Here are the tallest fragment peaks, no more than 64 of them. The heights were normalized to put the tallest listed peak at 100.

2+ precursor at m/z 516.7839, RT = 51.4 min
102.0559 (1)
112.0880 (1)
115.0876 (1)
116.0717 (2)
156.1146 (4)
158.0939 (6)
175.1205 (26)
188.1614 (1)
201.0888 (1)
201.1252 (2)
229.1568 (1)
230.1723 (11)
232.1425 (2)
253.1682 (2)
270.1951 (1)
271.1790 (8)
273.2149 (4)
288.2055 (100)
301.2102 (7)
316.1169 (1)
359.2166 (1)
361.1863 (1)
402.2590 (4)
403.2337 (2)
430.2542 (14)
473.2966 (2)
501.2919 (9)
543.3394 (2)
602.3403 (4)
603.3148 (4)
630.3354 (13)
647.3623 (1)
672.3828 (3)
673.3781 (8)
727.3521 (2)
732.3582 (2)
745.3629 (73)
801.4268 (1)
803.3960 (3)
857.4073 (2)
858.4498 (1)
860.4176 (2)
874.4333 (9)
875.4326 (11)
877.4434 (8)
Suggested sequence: (tmt)-AEAEDIR (prob. 0.99)
PTMs: a TMT 6/10/11-plex tag on the N-terminus; Theoretical neutral mass: 1031.5450 Da; Matched intensity: 81%; Backbone bonds with an ion: 6 of 6; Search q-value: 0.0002; From protein: GntR domain protein (Dhaf_3404, B8FPJ0); Species: Desulfitobacterium hafniense
Annotation:
175.1205	y1
288.2055	y2
403.2337	y3
603.3148	y5
732.3582	y6
301.2102	b1
430.2542	b2
501.2919	b3
630.3354	b4
745.3629	b5
858.4498	b6
158.0939	y1-NH3
270.1951	y2-H2O
271.1790	y2-NH3
727.3521	b5-H2O
273.2149	a1
402.2590	a2
473.2966	a3
602.3403	a4
201.0888	int(EA)
316.1169	int(AED)
102.0559	Imm-E
112.0880	Imm-R-NH3
230.1723	whole tag

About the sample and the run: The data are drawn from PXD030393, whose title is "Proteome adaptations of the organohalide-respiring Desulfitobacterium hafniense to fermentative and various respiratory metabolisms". The sample was obtained from Desulfitobacterium hafniense DCB-2. The sample: strain: DCB-2; material: cells; extract: OFF-Gel peptide fraction; fraction: 01. Enzyme: trypsin. The fragmentation method was HCD, and the measurements were made on Orbitrap Fusion Lumos.